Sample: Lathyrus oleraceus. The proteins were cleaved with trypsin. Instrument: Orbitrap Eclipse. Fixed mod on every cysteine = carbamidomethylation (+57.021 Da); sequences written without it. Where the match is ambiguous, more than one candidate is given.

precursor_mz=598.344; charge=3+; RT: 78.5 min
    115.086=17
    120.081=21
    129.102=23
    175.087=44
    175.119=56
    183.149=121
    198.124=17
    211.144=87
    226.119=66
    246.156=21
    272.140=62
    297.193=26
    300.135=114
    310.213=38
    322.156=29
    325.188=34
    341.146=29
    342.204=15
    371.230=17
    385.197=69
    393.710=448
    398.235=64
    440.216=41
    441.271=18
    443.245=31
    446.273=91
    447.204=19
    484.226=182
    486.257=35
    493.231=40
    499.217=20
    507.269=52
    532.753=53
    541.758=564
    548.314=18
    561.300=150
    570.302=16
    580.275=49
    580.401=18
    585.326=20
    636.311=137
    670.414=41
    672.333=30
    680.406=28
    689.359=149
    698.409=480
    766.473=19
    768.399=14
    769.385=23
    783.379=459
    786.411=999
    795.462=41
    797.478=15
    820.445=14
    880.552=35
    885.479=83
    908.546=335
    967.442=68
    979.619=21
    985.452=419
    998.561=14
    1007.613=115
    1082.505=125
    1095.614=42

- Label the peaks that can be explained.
  y(1)+ 175.119, int(PI-CO) 183.149, int(PQ-CO) 198.124, int(PI) 211.144, int(PQ) 226.119, y(2)+ 246.156, int(LVP) 310.213, int(VPQ) 325.188, int(PQD) 341.146, int(LDL) 342.204, b(3)+ 371.230, y(7)-NH3++ 385.197, y(7)++ 393.710, b(7)++ 398.235, int(VPQD) 440.216, int(LDLV) 441.271, y(8)++ 443.245, y(4)+ 446.273, b(4)+ 486.257, y(10)++ 548.314, y(5)+ 561.300, a(6)+ 670.414, y(6)-NH3+ 672.333, y(6)+ 689.359, b(6)+ 698.409, y(7)-H2O+ 768.399, y(7)-NH3+ 769.385, y(7)+ 786.411, b(7)+ 795.462, a(8)+ 880.552, y(8)+ 885.479, b(8)+ 908.546, a(9)+ 979.619, y(9)+ 998.561, b(9)+ 1007.613, y(10)+ 1095.614

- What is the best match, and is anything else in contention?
  KELDLVPIVPQDSIAR
Match confidence: near certain, 99%

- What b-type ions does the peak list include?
  b3, b4, b6, b7, b8 and b9.

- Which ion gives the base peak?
  The ion y(7)+ gives the peak at m/z 786.411; it corresponds to the last 7 residues (PQDSIAR), charge 1+.

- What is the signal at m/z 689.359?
  Identity of m/z 689.359: y(6)+ - the last 6 residues (QDSIAR), charge 1+.

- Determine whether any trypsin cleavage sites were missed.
  1 left uncut: after K1.